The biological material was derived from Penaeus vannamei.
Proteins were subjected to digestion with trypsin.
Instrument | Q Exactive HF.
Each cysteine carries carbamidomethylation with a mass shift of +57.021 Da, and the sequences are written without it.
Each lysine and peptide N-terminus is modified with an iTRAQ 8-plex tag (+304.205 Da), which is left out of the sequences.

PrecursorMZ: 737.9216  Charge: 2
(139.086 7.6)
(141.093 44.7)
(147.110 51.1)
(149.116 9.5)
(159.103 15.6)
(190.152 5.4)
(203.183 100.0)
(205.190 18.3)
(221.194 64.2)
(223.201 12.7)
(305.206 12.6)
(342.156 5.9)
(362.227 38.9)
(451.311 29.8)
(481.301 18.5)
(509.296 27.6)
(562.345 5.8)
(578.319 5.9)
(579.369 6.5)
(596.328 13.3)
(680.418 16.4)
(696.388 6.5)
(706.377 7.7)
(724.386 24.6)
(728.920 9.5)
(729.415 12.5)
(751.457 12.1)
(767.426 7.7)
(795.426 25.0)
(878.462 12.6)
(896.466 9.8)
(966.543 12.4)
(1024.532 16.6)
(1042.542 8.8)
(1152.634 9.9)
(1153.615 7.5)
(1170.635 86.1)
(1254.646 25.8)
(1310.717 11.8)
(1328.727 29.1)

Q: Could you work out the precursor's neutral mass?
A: First m/z − 1.00728, then × 2: 1473.829 Da.

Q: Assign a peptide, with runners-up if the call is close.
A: GFSQATQK (99%)

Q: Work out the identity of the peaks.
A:
y1	451.31
y2	579.37
y3	680.42
y4	751.46
y6	966.54
b1	362.23
b2	509.30
b3	596.33
b4	724.39
b5	795.43
b6	896.47
b7	1024.53
y2-NH3	562.35
b3-H2O	578.32
b4-H2O	706.38
b6-H2O	878.46
a2	481.30
a4	696.39
a5	767.43
parent-H2O^2	728.92
parent-NH3^2	729.42

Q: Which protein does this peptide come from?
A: glutamate carboxypeptidase II (C7M84_003149, A0A423TNU3), residues 640 to 647.

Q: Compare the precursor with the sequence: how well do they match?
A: Compared with the calculated m/z (737.9273), the error amounts to -7.8 ppm.

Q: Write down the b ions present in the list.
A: b1, b2, b3, b4, b5, b6 and b7.